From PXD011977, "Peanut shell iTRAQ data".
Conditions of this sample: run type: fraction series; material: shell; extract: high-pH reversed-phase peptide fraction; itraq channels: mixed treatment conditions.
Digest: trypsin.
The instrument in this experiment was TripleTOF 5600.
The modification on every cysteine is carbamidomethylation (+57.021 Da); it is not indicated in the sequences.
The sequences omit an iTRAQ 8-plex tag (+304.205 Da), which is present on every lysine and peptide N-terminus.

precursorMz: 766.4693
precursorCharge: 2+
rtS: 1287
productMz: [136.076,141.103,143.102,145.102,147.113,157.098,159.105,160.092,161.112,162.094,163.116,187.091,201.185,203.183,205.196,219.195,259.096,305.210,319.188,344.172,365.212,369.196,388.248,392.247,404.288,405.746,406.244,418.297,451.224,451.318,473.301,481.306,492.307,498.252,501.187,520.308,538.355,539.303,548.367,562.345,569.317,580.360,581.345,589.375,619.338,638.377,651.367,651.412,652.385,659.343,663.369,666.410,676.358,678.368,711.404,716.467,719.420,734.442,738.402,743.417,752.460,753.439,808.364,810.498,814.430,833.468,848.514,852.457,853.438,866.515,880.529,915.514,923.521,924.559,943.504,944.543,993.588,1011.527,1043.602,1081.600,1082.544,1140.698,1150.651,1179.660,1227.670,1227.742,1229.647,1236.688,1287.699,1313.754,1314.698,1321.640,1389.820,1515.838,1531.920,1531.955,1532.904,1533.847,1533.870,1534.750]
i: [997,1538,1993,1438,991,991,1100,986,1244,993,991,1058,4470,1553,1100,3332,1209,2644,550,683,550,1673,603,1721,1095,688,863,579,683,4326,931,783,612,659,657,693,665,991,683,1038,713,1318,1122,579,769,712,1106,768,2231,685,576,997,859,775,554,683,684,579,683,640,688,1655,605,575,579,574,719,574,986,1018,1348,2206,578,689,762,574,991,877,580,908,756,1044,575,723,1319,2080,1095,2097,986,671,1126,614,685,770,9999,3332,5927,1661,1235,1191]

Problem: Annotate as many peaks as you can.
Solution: 451.318 y1, 538.355 y2, 666.410 y4, 880.529 y6, 1140.698 y8, 392.247 b1, 539.303 b2, 652.385 b3, 753.439 b4, 866.515 b5, 1081.600 b8, 562.345 y8-NH3++, 848.514 b5-H2O, 1531.920 precursor, 305.210 tag ion

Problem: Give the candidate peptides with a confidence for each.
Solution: SFLTIGASK
Conf.: confident
Next best: none

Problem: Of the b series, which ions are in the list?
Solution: b1, b2, b3, b4, b5 and b8.